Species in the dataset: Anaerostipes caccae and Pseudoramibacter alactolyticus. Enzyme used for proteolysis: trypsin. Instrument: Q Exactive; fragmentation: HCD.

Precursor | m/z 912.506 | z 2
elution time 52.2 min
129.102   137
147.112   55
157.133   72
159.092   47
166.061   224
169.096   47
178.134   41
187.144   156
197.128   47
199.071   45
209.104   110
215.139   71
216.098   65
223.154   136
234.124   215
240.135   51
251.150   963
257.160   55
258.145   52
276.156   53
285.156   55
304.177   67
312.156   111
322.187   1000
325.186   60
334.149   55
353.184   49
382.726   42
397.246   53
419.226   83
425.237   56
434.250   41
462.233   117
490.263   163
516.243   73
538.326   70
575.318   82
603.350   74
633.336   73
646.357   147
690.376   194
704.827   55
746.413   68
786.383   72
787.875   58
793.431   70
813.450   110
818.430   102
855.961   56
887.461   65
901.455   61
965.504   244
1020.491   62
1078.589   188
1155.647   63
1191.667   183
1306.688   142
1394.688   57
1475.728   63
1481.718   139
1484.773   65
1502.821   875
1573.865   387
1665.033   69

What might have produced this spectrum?
LHAPVDLLFQSIAGSQK
Probability correct: 0.99
Alternatives: none

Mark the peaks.
129.10,y(1)-H2O+
147.11,y(1)+
169.10,internal AP
197.13,internal PV
209.10,internal HA
216.10,internal QS
223.15,a(2)+
251.15,b(2)+
257.16,y(2)-H2O+
258.15,y(2)-NH3+
304.18,b(3)-H2O+
312.16,internal PVD
322.19,b(3)+
419.23,y(4)+
425.24,internal PVDL
490.26,y(5)+
538.33,internal PVDLL
603.35,y(6)+
633.34,b(6)+
690.38,y(7)+
746.41,b(7)+
818.43,y(8)+
855.96,y(16)++
965.50,y(9)+
1078.59,y(10)+
1191.67,y(11)+
1306.69,y(12)+
1502.82,y(14)+
1573.87,y(15)+

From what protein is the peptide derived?
Ethanolamine ammonia-lyase large subunit (eutB, E6MIA1, Pseudoramibacter alactolyticus), residues 238 to 254.